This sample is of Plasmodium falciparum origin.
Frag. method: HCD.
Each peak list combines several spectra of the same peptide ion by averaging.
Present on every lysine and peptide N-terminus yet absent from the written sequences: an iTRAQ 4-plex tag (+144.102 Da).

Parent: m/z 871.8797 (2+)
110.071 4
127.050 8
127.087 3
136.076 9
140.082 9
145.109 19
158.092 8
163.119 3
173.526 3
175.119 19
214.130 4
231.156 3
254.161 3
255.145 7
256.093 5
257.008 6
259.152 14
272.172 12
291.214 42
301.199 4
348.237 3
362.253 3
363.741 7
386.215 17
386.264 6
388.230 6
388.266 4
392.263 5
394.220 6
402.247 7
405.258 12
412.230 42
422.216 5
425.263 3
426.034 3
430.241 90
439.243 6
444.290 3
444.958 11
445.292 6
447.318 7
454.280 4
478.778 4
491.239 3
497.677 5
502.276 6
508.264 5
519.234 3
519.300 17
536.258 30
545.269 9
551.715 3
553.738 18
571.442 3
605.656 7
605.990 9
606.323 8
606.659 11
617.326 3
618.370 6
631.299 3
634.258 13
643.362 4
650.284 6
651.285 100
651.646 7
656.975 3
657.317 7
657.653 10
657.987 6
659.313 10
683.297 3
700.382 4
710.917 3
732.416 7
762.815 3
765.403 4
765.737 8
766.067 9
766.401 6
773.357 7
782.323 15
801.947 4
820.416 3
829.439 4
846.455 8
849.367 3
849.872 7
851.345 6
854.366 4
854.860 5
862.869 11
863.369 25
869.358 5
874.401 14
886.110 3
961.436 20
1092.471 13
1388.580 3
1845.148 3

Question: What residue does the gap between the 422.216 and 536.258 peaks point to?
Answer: A difference of 114.042 is observed; it matches asparagine (N), residue mass 114.043.

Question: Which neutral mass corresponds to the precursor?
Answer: 1741.745 Da, which is the difference m/z − 1.00728 multiplied by 2.

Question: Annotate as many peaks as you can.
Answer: 175.119 y1 | 272.172 y2 | 430.241 y4 | 545.269 y5 | 659.313 y6 | 773.357 y7 | 874.401 y8 | 961.436 y9 | 1092.471 y10 | 259.152 b1 | 422.216 b2 | 536.258 b3 | 651.285 b4 | 782.323 b5 | 869.358 b6 | 158.092 y1-17 | 254.161 y2-18 | 255.145 y2-17 | 412.230 y4-18 | 519.234 b3-17 | 634.258 b4-17 | 851.345 b6-18 | 231.156 a1 | 394.220 a2 | 508.264 a3 | 862.869 parent-18^2 | 863.369 parent-17^2 | 136.076 Y immonium | 145.109 whole tag

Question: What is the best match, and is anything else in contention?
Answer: NYNDMSTNNDGTPR, secure